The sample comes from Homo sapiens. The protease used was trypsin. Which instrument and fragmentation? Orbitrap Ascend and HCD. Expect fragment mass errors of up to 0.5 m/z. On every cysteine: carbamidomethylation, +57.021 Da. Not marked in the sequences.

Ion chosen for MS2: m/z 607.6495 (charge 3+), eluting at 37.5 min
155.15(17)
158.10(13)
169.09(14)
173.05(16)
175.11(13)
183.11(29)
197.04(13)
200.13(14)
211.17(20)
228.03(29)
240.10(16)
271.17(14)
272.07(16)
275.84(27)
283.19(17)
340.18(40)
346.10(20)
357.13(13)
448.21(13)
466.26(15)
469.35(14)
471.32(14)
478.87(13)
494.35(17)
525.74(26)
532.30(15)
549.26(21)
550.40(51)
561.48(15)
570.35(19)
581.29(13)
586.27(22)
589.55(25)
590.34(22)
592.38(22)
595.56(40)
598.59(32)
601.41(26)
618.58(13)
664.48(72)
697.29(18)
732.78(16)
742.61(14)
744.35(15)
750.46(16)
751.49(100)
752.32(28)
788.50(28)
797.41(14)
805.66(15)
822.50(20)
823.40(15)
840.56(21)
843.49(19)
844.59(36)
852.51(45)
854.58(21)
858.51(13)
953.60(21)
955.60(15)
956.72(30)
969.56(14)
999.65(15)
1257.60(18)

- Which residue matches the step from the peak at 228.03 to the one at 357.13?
  Observed difference: 129.10. Matching residue: glutamate (E). Residue mass: 129.04.

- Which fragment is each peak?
  155.15 = y1, 283.19 = y2, 340.18 = y3, 550.40 = y5, 275.84 = y5^2, 664.48 = y7, 751.49 = y8, 852.51 = y9, 999.65 = y10, 1257.60 = y12, 697.29 = y13^2, 797.41 = y15^2, 854.58 = y16^2, 228.03 = b2, 357.13 = b3, 822.50 = b7, 969.56 = b8, 211.17 = b2-NH3, 200.13 = a2, 532.30 = y15^3 or y5-H2O, 570.35 = b10-H2O^2 or y16^3, 752.32 = y8+i

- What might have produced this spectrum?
  LNEAK[Label:13C(6)15N(2)]EEFTSGGPLGQK[Label:13C(6)15N(2)]
ID confidence: firm
Other possibilities: none found

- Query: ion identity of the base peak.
  That's y8 at m/z 751.49, in other words the last 8 residues (SGGPLGQK), charge 1+.

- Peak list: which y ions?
  y1, y2, y3, y5, y7, y8, y9, y10, y12, y13, y15 and y16.